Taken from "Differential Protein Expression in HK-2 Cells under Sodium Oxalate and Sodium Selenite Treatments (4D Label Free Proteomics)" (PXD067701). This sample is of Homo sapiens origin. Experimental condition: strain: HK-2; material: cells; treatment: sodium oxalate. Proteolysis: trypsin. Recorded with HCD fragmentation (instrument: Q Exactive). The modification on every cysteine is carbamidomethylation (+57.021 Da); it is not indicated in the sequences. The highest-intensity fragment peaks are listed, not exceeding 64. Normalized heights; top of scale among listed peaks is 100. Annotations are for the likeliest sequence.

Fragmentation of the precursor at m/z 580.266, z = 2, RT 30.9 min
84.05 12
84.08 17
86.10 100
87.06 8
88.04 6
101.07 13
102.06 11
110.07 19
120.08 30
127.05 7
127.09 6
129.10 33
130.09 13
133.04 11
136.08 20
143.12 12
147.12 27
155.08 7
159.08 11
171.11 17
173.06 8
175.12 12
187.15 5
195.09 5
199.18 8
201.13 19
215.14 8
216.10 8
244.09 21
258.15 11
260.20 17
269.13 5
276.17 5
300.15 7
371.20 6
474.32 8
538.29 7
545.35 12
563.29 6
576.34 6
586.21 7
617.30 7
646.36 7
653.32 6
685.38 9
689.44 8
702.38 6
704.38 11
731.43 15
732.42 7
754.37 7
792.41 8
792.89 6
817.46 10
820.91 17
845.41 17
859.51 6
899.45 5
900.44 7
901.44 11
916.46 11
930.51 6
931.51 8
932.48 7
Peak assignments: 147.12 [y1 +K] | 260.20 [y2 +I] | 538.29 [y4 +YD] | 244.09 [b3 +GDA] | 129.10 [y1-H2O] | 130.09 [y1-NH3] | 216.10 [a3] | 84.08 [K-NH3 immonium] | 86.10 [L/I immonium] | 88.04 [D immonium] | 120.08 [F immonium] | 133.04 [C(cam) immonium] | 136.08 [Y immonium]
Peptide matches:
* GDAACFYDIK (toss-up)
Neutral mass: 1158.517 Da